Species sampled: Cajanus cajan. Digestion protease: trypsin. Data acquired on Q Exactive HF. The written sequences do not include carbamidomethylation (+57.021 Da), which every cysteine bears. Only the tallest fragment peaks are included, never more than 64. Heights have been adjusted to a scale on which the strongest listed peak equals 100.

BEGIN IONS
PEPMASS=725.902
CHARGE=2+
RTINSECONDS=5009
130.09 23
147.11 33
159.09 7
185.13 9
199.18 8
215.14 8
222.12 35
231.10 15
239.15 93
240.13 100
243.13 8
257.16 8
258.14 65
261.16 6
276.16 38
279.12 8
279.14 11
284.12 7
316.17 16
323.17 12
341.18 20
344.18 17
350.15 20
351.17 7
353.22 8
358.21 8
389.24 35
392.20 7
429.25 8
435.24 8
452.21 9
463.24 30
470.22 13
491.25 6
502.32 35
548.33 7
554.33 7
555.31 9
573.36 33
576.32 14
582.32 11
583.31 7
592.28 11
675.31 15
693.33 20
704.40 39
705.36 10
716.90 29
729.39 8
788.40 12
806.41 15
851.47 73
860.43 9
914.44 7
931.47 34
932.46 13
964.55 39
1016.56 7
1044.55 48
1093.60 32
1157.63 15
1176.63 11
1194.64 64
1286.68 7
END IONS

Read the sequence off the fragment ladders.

Given a precursor m/z of 725.902 and a charge of 2+, the neutral mass equals 1449.789 Da.

Series: y; read from: C-terminus; start: water plus a proton (19.018):
y1 147.11: +128.09 = K
y2 276.16: +129.05 = E
y3 389.24: +113.08 = L/I
y4 502.32: +113.08 = L/I
y5 573.36: +71.04 = A
y6 704.40: +131.04 = M
y7 851.47: +147.07 = F
y8 964.55: +113.08 = L/I
y9 1093.60: +129.05 = E
y10 1194.64: +101.04 = T
From: last y ion; to: whole peptide (MH+); difference: 256.16 = tentatively K + Q, order unknown

b ions read from the N-terminal end; the starting point is a proton (1.007):
b2 257.16: +256.15 = tentatively K + Q, order unknown
b3 358.21: +101.05 = T

That gives {256.15}TELFMALLEK; these steps do not settle the rest. Any L could be I.

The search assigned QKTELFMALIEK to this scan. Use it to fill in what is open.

QK weighs 256.154, for the gap of 256.15.
Its calculated mass is 1449.790 Da, and the precursor gives 1449.789.

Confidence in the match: confident, 99%
Assignments:
| m/z | ion |
|---|---|
| 147.11 | y1 |
| 276.16 | y2 |
| 389.24 | y3 |
| 502.32 | y4 |
| 573.36 | y5 |
| 704.40 | y6 |
| 851.47 | y7 |
| 964.55 | y8 |
| 1093.60 | y9 |
| 1194.64 | y10 |
| 257.16 | b2 |
| 358.21 | b3 |
| 130.09 | y1-NH3 |
| 258.14 | y2-H2O |
| 1176.63 | y10-H2O |
| 239.15 | b2-H2O |
| 240.13 | b2-NH3 |
| 341.18 | b3-NH3 |
| 470.22 | b4-NH3 |
| 582.32 | b5-H2O |
| 583.31 | b5-NH3 |
| 729.39 | b6-H2O |
| 860.43 | b7-H2O |
| 931.47 | b8-H2O |
| 932.46 | b8-NH3 |
| 1044.55 | b9-H2O |
| 1157.63 | b10-H2O |
| 1286.68 | b11-H2O |
| 716.90 | parent-H2O++ |
| 185.13 | internal AL |
| 215.14 | internal EL-CO |
| 231.10 | internal TE |
| 243.13 | internal EL |
| 261.16 | internal LF |
| 279.12 | internal FM |
| 316.17 | internal MAL |
| 344.18 | internal TEL |
| 350.15 | internal FMA |
| 392.20 | internal LFM |
| 429.25 | internal MALI |
| 463.24 | internal LFMA |
| 491.25 | internal TELF |